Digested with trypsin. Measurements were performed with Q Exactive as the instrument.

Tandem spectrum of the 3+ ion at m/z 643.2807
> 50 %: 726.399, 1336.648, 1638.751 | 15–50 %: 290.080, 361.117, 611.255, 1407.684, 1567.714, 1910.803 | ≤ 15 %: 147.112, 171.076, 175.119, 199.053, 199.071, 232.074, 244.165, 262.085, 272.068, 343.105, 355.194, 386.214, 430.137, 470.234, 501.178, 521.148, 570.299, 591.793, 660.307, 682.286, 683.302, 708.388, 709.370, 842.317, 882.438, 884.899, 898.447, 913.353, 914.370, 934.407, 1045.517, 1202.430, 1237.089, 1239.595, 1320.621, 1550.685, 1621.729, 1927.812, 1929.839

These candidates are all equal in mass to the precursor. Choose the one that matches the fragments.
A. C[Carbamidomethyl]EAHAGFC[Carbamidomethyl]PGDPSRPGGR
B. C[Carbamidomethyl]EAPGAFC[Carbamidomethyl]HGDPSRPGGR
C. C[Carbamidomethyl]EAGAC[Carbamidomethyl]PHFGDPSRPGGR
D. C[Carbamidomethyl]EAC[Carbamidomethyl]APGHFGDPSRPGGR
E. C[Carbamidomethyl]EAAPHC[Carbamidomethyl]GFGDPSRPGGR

Option: D; peptide: C[Carbamidomethyl]EAC[Carbamidomethyl]APGHFGDPSRPGGR. In terms of matched b and y ions, the counts are 9 for A, 9 for B, 11 for C, 15 for D and 10 for E.

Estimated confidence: near certain, 99%
Interpreted peaks: {"175.12": "y1", "232.07": "int AC[Carbamidomethyl]", "262.09": "a2", "272.07": "b2-H2O", "290.08": "b2", "343.11": "b3-H2O", "355.19": "y7-NH3 2+", "361.12": "b3", "386.21": "y4", "521.15": "b4", "591.79": "y11 2+", "611.26": "int PGHFGD", "660.31": "y13-NH3 2+", "708.39": "y7-H2O", "709.37": "y7-NH3", "726.40": "y7", "898.45": "y9", "1045.52": "y10", "1202.43": "b11", "1239.60": "y12", "1336.65": "y13", "1407.68": "y14", "1550.69": "y15-NH3", "1567.71": "y15", "1621.73": "y16-NH3", "1638.75": "y16", "1927.81": "precursor"}